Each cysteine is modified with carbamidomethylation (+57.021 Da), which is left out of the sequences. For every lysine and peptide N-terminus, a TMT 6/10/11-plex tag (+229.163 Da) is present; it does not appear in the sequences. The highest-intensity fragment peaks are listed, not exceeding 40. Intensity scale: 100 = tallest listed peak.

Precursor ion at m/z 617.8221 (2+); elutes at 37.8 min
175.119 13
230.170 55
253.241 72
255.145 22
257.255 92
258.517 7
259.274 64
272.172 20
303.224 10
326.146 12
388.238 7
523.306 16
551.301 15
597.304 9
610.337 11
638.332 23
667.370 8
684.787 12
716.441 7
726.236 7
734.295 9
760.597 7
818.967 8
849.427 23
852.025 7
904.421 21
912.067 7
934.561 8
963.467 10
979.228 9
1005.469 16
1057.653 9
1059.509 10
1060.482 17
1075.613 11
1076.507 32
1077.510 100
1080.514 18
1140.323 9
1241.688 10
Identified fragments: y1 = 175.119, intact tag = 230.170, y2-NH3 = 255.145, y2 = 272.172, a1 = 303.224, internal PNN = 326.146, b2 = 388.238, a3 = 523.306, b3 = 551.301, y5 = 597.304, a4 = 610.337, b4 = 638.332, b6 = 849.427, y8 = 904.421, b7 = 963.467
Top hit: TGYSPNNPR
Certainty: 99%
Close rivals: none in contention
Molecular formula: C50[13C]4H84N15[15N]O17; Intensity explained: 32%; Bonds covered: 7 of 8; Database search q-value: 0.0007; Protein: NAD(P)H oxidase (H2O2-forming) (MGAL_10B090349, A0A8B6GX76); Organism: Mytilus galloprovincialis; Stretches of unproven order: P5-N6

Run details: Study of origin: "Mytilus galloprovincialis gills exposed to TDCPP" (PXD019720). Source species: Mytilus galloprovincialis. Cleavage enzyme: trypsin. The mass spectrometer was LTQ Orbitrap Elite.